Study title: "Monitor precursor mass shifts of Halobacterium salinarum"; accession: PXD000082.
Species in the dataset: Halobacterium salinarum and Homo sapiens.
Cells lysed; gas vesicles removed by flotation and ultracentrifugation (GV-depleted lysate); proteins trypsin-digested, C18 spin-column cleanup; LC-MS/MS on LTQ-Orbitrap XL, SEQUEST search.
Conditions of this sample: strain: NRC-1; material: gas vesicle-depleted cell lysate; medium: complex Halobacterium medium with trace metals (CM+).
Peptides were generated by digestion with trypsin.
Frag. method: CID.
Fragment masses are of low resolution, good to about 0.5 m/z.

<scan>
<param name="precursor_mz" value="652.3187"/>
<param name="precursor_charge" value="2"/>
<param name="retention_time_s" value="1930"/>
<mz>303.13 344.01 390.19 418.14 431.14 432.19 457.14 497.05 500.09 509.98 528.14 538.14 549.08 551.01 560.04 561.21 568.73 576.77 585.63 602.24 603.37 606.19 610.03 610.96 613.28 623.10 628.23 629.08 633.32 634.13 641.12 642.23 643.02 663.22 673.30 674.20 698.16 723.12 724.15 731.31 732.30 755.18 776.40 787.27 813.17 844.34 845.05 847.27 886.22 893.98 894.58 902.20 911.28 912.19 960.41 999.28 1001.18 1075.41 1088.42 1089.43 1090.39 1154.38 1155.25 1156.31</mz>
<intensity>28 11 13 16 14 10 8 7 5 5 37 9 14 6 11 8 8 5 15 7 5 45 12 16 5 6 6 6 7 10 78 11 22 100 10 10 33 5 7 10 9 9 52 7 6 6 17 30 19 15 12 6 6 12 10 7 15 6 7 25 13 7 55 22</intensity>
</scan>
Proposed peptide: DLDLAIGGMDQR
Probability correct: 0.99
Runners-up: -
Calculated mass: 1302.6238 Da; Precursor mass error: -0.7 ppm; Bonds covered: 9 of 11; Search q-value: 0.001; Observed mass: 1302.623 Da; Cleavage: one end was not made by the enzyme
Peak annotations: 303.13 = y2 | 344.01 = b3 | 418.14 = y3 | 457.14 = b4 | 500.09 = a5 | 528.14 = b5 | 538.14 = y10++ | 549.08 = y4 | 606.19 = y5 | 613.28 = a6 | 623.10 = b6-H2O | 641.12 = b6 | 642.23 = b6 isotope | 643.02 = parent-H2O++ | 663.22 = y6 | 698.16 = b7 | 755.18 = b8 | 776.40 = y7 | 847.27 = y8 | 886.22 = b9 | 960.41 = y9 | 1001.18 = b10 | 1075.41 = y10